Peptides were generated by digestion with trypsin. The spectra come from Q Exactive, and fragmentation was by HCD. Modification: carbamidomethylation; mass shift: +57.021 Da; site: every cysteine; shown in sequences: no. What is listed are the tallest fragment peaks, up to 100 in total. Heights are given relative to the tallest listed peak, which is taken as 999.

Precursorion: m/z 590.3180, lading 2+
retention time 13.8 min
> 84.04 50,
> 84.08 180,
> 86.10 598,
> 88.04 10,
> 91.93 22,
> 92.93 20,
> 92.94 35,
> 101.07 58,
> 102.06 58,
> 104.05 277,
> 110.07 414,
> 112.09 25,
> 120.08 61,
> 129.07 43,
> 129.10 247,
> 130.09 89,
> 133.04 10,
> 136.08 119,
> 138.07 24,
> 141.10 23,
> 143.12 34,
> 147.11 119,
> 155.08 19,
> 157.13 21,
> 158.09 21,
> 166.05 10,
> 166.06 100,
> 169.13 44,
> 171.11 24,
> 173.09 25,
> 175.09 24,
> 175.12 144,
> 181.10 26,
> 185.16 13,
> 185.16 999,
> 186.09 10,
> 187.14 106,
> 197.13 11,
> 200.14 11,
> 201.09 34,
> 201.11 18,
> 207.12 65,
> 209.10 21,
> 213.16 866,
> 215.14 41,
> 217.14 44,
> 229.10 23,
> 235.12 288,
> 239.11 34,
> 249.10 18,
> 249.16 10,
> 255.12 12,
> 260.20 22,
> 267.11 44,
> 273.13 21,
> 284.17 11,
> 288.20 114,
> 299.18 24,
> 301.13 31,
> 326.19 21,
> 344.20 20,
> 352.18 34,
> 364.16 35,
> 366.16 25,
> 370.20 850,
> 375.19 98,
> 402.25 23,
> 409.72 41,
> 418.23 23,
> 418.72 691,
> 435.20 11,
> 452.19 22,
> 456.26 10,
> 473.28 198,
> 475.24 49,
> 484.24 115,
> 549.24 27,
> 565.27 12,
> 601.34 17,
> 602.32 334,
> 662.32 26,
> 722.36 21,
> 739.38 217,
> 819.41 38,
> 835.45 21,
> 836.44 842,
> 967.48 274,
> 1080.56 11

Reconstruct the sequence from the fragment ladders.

The precursor's neutral mass is 1178.621 Da, given m/z 590.3180 and charge 2+.

Reading from the C-terminal end, the y series starts at water plus a proton (19.018):
y1 175.12: +156.10 = R
y2 288.20: +113.08 = L/I
y3 402.25: +114.05 = N
y4 473.28: +71.03 = A
y5 602.32: +129.04 = a mass that would fit E
y6 739.38: +137.06 = H
y7 836.44: +97.06 = P
y8 967.48: +131.04 = M
y9 1080.56: +113.08 = L/I
The gap from the last y ion to the whole peptide (MH+) is 99.07, which corresponds to V

We read the b series from the N-terminus, starting from a proton (1.007):
b2 213.16: +212.15 = perhaps L/I + V (order unknown)
b3 344.20: +131.04 = M

What the steps support is VLMPH(129.04 Da)ANLR; they leave the rest open. Mass does not tell L from I, so L stands for either.

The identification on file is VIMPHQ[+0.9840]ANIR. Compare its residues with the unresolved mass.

The gap of 129.04 is Q[+0.9840], calculated 129.043.
The peptide's calculated mass is 1178.623 Da.

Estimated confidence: 99%
Fragment matches: 86.10 imm(L/I) | 104.05 imm(M) | 110.07 imm(H) | 112.09 imm(R-NH3) | 158.09 y1-NH3 | 173.09 Q[+0.9840]A-CO internal | 175.12 y1 | 185.16 a2 | 186.09 AN internal | 201.09 Q[+0.9840]A internal | 201.11 MP-CO internal | 207.12 PH-CO internal | 213.16 b2 | 229.10 MP internal | 235.12 PH internal | 239.11 HQ[+0.9840]-CO internal | 267.11 HQ[+0.9840] internal | 288.20 y2 | 326.19 b3-H2O | 344.20 b3 | 364.16 PHQ[+0.9840] internal | 366.16 MPH internal | 370.20 y6++ | 402.25 y3 | 418.72 y7++ | 435.20 PHQ[+0.9840]A internal | 452.19 HQ[+0.9840]AN internal | 456.26 y4-NH3 | 473.28 y4 | 484.24 y8++ | 549.24 PHQ[+0.9840]AN internal | 602.32 y5 | 662.32 PHQ[+0.9840]ANI internal | 722.36 y6-NH3 | 739.38 y6 | 819.41 y7-NH3 | 836.44 y7 | 967.48 y8 | 1080.56 y9